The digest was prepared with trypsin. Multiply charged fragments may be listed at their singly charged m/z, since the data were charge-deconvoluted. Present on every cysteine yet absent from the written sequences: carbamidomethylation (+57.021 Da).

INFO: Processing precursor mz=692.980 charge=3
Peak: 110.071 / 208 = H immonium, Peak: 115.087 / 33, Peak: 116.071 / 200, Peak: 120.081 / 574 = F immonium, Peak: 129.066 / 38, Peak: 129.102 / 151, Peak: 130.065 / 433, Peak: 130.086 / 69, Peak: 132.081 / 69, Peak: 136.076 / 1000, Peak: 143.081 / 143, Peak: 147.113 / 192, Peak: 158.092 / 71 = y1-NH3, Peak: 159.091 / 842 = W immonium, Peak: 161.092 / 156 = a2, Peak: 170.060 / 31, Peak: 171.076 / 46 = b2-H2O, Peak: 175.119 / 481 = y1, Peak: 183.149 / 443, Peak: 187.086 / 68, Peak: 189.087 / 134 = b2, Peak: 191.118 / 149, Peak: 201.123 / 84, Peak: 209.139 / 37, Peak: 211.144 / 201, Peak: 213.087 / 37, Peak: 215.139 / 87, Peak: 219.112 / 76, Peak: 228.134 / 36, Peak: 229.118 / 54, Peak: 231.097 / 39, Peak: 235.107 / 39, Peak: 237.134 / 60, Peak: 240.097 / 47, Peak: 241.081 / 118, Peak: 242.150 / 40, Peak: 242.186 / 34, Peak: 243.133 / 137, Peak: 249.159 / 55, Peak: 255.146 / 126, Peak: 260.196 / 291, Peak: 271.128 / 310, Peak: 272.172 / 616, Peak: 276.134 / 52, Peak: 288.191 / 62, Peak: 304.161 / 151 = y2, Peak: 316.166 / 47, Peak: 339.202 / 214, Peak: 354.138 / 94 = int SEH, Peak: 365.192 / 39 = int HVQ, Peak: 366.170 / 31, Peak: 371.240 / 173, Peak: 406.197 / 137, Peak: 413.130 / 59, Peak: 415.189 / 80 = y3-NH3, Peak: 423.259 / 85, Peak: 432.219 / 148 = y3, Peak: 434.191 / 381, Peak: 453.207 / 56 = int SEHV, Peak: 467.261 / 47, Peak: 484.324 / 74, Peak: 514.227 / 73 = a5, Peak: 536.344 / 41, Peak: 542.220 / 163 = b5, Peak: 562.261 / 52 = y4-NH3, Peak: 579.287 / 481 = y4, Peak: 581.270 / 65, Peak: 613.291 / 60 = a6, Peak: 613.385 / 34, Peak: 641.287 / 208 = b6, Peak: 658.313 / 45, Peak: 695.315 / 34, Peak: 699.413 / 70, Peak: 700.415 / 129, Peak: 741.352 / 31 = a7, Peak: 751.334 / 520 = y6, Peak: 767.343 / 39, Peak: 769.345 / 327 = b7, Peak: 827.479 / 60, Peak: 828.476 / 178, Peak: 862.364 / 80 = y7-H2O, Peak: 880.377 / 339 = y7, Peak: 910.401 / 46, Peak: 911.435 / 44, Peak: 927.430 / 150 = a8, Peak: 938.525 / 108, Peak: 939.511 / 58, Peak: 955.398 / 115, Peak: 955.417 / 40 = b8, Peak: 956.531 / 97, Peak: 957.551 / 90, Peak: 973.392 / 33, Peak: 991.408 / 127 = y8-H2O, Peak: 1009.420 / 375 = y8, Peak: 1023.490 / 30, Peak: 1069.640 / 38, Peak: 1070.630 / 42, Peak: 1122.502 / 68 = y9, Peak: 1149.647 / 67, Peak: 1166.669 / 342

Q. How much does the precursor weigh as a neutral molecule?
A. The m/z less the proton mass (1.00728), all multiplied by 3, is 2075.918 Da.

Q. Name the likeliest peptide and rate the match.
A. STSEHVQWLEEGDFQER
Estimated confidence: 99%

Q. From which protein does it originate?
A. Uncharacterized protein LOC118277831 isoform X1 (LOC118277831, A0A9R0ES48, Spodoptera frugiperda), residues 96 to 112 (not unique: other genes encoding it, 1).

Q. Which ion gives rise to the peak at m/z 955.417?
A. m/z: 955.417 | Ion: b8 | Description: the first 8 residues (STSEHVQW), charge 1+